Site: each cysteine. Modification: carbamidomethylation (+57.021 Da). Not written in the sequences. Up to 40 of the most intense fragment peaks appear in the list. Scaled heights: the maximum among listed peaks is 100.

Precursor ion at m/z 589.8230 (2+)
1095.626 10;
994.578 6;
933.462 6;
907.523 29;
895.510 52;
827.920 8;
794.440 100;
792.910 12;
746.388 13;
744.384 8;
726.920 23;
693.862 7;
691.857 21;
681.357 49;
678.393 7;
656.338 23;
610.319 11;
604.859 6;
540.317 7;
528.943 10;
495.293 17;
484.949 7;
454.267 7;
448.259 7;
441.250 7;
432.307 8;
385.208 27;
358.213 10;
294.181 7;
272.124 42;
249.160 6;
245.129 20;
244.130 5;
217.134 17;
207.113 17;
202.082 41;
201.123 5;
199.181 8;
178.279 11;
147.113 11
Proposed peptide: [Carbamyl]-DLILADYGKK
Confidence: 80%
Alternative assignments: none of these (20%)
Annotated peaks:
147.113: y1
495.293: y4
610.319: y5
681.357: y6
794.440: y7
907.523: y8
454.267: y8++
272.124: b2
385.208: b3
244.130: a2

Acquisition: Species in the dataset: Homo sapiens and Mus musculus. Experimental condition: genotype: JMJD5 catalytically dead mutant. The proteins were cleaved with trypsin. For these measurements the instrument was Orbitrap Fusion Lumos and fragmentation was done by HCD.